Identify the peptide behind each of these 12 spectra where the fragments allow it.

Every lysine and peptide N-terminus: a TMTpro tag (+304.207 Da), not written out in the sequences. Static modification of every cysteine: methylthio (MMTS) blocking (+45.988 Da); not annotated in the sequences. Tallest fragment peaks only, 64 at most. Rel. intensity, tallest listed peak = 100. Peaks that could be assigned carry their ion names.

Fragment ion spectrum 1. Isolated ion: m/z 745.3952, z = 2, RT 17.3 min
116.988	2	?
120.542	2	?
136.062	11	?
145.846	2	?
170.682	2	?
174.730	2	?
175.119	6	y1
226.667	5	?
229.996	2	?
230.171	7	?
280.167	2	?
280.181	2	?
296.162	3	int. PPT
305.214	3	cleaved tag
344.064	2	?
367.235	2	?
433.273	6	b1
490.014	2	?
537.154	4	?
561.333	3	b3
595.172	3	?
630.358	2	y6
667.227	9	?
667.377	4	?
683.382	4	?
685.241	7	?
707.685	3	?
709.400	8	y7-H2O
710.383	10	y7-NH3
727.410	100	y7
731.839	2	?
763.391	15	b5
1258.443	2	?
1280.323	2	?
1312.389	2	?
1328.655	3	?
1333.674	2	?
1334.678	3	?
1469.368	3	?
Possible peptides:
* QGASDPPTVASR, probability 0.85
Formula: C56[13C]7H105N17[15N]2O22 | Error: -6.6 ppm | Bonds covered: 5 of 11 | Stretches of unproven order: G2-A3, S4-D5, P7-S11

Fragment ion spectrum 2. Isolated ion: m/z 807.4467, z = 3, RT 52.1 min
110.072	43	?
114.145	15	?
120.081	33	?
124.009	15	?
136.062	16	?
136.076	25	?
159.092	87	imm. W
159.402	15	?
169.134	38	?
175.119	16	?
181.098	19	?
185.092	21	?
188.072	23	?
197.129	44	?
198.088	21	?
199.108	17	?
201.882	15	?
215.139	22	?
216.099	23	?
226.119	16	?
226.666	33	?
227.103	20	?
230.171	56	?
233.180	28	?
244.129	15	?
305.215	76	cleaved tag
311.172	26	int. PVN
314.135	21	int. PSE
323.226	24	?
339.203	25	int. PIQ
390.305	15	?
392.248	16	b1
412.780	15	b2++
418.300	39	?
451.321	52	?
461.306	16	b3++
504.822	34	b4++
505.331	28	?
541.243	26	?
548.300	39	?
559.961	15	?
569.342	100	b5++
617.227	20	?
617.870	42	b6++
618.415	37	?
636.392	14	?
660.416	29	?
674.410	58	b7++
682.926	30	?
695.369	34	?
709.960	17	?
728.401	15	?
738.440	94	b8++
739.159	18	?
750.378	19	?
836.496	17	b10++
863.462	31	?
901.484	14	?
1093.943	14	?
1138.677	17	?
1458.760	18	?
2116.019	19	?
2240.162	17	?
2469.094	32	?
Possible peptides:
* SKPSEPIQPVNTWEIS, probability 0.99
Formula: C97[13C]14H176N22[15N]4O33 | Error: -2.5 ppm | Bonds covered: 9 of 15 | Stretches of unproven order: P9-V10, N11-S16

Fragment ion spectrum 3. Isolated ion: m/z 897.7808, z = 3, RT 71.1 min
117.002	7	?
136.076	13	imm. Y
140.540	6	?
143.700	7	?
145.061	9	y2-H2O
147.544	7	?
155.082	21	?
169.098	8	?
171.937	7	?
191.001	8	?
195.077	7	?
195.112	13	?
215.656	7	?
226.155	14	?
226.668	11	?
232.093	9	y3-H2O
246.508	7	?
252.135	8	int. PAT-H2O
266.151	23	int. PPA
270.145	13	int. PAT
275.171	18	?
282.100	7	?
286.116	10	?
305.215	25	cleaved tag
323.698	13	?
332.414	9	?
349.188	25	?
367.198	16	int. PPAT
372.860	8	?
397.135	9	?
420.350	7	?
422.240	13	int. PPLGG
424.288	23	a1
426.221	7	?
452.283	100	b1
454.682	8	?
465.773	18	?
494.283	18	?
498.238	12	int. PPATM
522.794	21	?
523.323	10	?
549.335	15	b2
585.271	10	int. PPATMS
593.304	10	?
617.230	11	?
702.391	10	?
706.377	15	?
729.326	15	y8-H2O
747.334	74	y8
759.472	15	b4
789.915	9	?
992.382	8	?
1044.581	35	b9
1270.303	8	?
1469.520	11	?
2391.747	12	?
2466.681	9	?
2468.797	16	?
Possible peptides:
* FPPLGGGGGIGYEANPGVPPATMSGS, probability 0.60

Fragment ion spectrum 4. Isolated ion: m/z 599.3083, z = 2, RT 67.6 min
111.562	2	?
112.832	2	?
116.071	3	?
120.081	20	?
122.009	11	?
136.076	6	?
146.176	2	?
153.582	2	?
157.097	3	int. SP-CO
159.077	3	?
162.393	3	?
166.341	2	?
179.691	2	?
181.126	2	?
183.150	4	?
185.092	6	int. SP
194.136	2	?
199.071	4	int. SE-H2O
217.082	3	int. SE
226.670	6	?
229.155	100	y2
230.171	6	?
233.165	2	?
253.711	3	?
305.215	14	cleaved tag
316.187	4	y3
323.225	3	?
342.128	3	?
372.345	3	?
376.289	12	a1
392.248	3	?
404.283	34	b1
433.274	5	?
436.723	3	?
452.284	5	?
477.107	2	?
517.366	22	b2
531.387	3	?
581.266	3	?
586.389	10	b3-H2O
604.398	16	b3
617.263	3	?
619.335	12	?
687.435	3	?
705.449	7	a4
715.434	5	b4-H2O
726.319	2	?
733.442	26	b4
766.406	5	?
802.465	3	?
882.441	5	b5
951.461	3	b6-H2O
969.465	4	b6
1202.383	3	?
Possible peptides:
* VLSECSPL, probability 0.99
Formula: C45[13C]7H89N9[15N]2O16S2 | Error: -7.1 ppm | Bonds covered: 6 of 7 | Stretches of unproven order: P7-L8

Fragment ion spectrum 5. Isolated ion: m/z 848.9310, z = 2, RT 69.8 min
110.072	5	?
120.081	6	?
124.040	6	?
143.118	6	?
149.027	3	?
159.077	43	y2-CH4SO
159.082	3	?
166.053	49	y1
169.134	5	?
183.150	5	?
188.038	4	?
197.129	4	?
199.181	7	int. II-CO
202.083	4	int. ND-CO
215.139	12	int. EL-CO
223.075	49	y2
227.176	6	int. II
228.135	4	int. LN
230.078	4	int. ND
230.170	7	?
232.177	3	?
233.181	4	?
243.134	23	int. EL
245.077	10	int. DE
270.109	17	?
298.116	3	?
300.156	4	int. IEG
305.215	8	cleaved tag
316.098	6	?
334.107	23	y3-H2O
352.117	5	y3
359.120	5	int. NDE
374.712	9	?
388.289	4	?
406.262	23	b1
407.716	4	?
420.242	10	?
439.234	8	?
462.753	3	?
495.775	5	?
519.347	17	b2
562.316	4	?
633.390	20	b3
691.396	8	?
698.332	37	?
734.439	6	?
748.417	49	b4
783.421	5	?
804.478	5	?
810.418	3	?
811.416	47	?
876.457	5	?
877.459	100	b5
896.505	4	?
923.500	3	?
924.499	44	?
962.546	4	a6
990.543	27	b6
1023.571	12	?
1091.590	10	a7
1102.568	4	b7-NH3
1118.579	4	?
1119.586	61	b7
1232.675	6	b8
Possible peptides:
* TLNDELEIIEGM(ox), probability 0.99
Formula: C66[13C]7H122N14[15N]2O27S | Error: -5.1 ppm | Bonds covered: 11 of 11 | Stretches of unproven order: none

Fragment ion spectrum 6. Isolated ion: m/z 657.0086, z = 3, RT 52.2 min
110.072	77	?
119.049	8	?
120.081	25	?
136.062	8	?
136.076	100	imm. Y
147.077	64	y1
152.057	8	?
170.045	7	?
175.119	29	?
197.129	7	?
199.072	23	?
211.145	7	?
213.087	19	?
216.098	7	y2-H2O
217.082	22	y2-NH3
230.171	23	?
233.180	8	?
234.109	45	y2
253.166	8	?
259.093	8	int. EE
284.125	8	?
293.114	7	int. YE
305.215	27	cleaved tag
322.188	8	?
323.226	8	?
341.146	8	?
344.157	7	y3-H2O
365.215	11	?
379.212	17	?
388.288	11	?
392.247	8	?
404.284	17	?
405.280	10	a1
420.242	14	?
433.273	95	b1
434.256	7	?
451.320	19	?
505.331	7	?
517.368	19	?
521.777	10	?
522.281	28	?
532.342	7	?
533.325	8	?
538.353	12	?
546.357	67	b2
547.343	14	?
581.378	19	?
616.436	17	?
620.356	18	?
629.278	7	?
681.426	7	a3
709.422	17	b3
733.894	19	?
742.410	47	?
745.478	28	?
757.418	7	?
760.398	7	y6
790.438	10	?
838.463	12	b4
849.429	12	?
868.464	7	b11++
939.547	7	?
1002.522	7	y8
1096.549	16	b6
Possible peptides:
* QLYEEEIRELQSQ, probability 0.99
Formula: C79[13C]7H138N20[15N]2O30 | Error: -4.3 ppm | Bonds covered: 9 of 12 | Stretches of unproven order: R8-Q11

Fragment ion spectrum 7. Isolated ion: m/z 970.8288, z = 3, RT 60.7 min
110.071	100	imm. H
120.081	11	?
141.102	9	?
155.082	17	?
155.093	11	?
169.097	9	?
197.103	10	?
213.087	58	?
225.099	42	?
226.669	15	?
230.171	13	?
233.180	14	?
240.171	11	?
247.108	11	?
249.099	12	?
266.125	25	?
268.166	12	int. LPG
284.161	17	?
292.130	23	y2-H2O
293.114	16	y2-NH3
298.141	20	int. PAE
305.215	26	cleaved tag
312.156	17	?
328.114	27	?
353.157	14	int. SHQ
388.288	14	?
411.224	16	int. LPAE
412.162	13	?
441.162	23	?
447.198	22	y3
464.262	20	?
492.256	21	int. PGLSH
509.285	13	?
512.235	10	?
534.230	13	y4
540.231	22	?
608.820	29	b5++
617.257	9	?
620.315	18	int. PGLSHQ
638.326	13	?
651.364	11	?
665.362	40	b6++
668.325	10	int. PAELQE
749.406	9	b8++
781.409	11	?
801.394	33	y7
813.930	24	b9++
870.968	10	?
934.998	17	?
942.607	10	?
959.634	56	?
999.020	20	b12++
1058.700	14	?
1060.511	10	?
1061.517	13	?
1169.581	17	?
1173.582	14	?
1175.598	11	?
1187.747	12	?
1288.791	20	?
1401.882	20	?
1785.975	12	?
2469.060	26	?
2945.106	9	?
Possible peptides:
* CSENKLPAELQELPGLSHQY, probability 0.90
Formula: C115[13C]14H206N28[15N]4O39S2 | Error: -9.2 ppm | Bonds covered: 8 of 19 | Stretches of unproven order: C1-K5, P7-A8, L10-E12, P14-L16, H18-Y20

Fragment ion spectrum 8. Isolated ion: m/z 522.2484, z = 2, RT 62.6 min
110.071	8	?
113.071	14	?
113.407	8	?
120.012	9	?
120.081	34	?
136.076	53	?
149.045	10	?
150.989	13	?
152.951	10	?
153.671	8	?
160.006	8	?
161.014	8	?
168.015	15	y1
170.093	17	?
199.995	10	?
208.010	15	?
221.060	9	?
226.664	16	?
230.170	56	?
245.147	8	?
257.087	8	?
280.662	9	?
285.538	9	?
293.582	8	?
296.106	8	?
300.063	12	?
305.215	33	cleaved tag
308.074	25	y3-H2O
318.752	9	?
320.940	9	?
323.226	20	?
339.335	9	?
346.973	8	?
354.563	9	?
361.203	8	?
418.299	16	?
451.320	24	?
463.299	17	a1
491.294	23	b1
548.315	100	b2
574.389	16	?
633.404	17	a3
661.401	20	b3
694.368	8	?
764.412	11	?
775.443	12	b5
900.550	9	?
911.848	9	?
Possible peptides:
* WGLGGTC, probability 0.95
Formula: C39[13C]7H71N9[15N]2O12S2 | Error: -7.5 ppm | Bonds covered: 5 of 6 | Stretches of unproven order: none

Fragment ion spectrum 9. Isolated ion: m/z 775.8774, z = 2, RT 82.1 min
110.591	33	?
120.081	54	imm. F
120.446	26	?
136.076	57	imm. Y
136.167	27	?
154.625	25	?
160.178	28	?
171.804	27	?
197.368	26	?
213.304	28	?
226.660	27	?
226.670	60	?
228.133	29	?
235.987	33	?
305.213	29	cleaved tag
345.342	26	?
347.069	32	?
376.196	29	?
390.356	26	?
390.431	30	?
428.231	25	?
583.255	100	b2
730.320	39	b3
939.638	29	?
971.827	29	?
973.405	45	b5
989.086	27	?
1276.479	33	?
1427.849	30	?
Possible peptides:
* CEFQDAYVLL, probability 0.40

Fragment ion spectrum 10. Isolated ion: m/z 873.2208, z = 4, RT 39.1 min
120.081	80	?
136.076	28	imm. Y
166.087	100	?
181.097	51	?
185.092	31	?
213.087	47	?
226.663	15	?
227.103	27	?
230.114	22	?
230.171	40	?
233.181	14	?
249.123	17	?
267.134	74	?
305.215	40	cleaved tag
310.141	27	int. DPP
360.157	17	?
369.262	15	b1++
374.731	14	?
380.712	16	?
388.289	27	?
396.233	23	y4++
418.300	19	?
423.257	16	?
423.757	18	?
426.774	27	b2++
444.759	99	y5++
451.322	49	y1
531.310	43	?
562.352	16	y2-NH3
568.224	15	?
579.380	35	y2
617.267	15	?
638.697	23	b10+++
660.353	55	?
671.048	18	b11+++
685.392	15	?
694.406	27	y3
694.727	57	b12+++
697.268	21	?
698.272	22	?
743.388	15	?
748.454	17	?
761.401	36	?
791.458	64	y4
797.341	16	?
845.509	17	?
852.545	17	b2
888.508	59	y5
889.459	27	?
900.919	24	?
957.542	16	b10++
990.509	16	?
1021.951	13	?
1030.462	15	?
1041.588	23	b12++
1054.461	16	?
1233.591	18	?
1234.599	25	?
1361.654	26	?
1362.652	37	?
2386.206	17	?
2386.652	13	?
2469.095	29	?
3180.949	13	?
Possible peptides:
* KN(deam)DKEAAGEGPALYEDPPDQK, probability 0.99
Formula: C129[13C]28H249N29[15N]8O50 | Error: -6.9 ppm | Bonds covered: 10 of 20 | Stretches of unproven order: D3-G10, L13-D16

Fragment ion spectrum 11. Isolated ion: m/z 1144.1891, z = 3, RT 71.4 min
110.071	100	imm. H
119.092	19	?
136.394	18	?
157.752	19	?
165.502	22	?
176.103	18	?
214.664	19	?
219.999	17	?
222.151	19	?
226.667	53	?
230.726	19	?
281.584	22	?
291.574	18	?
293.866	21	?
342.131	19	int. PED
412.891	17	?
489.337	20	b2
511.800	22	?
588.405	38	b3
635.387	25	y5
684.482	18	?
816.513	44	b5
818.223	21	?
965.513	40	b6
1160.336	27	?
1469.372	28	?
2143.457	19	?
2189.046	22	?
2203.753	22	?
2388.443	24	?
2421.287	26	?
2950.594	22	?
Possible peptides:
* ALVLDCHYPEDEVGQEDEAESDIFSIR via the M+1 peak, probability 0.55

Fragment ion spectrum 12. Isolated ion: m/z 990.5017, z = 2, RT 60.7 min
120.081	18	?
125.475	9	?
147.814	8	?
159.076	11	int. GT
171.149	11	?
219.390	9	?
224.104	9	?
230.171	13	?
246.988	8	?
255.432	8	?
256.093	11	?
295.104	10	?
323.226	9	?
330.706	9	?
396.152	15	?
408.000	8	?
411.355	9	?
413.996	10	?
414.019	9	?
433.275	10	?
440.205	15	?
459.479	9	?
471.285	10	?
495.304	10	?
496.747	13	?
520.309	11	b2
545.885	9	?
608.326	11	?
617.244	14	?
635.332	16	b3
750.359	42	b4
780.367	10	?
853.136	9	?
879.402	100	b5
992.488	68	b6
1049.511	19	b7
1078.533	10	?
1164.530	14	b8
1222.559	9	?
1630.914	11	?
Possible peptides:
* SQDDEIGDGTTGVVVLA, probability 0.90
Formula: C77[13C]7H139N19[15N]2O33 | Error: -6.6 ppm | Bonds covered: 7 of 16 | Stretches of unproven order: S1-Q2, G9-A17

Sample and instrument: The origin of the sample is Homo sapiens. Sample conditions: strain: LNCaP; material: nuclear lysate. Proteolysis was carried out with trypsin. The measurements used Orbitrap Exploris 480 as the mass spectrometer and HCD for fragmentation.